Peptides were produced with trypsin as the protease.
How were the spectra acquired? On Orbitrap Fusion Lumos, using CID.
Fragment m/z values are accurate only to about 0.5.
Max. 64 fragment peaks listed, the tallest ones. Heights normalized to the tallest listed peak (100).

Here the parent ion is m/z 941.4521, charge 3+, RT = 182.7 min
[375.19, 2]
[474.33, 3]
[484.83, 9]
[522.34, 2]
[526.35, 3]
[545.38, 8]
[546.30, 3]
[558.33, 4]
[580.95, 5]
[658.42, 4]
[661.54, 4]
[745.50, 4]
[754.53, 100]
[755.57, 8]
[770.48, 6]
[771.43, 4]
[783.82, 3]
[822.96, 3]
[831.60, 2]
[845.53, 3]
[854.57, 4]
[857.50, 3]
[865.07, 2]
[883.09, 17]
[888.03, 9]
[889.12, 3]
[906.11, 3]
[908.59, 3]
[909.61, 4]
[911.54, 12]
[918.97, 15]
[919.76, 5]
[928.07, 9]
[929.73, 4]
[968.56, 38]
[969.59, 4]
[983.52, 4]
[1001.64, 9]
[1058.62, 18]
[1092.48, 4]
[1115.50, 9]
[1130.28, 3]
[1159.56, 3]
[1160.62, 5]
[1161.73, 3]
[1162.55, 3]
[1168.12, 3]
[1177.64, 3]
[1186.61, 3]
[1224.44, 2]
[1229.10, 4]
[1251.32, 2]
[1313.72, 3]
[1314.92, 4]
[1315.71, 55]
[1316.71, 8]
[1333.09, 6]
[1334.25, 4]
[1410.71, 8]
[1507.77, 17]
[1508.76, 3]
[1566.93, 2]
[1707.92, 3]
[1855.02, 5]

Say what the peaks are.
526.35 (y4); 968.56 (y8); 484.83 (y8^2); 1115.50 (y9); 558.33 (y9^2); 1313.72 (y11); 1410.71 (y12); 1507.77 (y13); 754.53 (y13^2); 883.09 (y15^2); 911.54 (y16^2); 474.33 (b2); 545.38 (b3); 770.48 (b5); 857.50 (b6); 1001.64 (b8); 1058.62 (b9); 1315.71 (b11); 1707.92 (b15); 854.57 (b15^2); 1855.02 (b16); 928.07 (b16^2); 1177.64 (b21^2); 1251.32 (b22^2); 745.50 (y13-H2O^2); 845.53 (b15-H2O^2); 918.97 (b16-H2O^2); 546.30 (b3 13C); 969.59 (y8 13C); 1316.71 (b11 13C); 1508.76 (y13 13C)

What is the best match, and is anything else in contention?
(tmt)-LMAPQSSGGPC(cam)PPPTFPGC(cam)QGFFR
Confidence: near certain

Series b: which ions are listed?
b2, b3, b5, b6, b8, b9, b11, b15, b16, b21 and b22.

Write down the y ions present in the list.
y4, y8, y9, y11, y12, y13, y15 and y16.

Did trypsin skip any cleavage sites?
Missed sites: 0.

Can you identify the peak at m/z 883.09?
The peak at m/z 883.09 is y15^2: the last 15 residues (PCPPPTFPGCQGFFR), charge 2+.